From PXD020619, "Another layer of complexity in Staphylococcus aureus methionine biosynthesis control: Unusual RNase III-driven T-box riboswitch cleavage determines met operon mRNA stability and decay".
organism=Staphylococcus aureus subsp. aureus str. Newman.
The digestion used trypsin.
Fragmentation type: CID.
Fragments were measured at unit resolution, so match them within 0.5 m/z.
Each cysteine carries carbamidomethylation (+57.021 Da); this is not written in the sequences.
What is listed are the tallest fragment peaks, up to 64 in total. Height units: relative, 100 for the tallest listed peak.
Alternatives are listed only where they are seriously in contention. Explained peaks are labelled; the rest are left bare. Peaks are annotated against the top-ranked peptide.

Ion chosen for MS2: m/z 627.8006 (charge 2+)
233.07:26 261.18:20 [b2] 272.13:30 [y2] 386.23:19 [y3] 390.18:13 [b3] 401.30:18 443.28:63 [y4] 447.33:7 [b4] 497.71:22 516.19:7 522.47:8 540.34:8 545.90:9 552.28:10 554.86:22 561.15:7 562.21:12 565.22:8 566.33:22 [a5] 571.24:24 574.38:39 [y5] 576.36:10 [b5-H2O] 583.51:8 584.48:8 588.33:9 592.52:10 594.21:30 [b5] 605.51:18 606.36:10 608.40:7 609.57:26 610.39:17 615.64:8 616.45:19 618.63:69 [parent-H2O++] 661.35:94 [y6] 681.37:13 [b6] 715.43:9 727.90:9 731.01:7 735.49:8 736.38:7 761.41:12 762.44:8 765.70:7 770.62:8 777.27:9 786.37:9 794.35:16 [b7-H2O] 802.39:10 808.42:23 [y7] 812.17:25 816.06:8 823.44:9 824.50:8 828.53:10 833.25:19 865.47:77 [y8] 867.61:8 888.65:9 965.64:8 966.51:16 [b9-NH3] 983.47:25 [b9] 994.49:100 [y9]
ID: LFEGFSMGNPR [very strong, 99%]
Elemental formula: C56H83N15O16S | Mass error: +0.3 ppm | Backbone bonds with an ion: 8 of 10 | Protein: Uncharacterized protein (NWMN_0842, A0A0H3K7S4) | Protein positions: 123-133 | Neutral mass: 1253.587 Da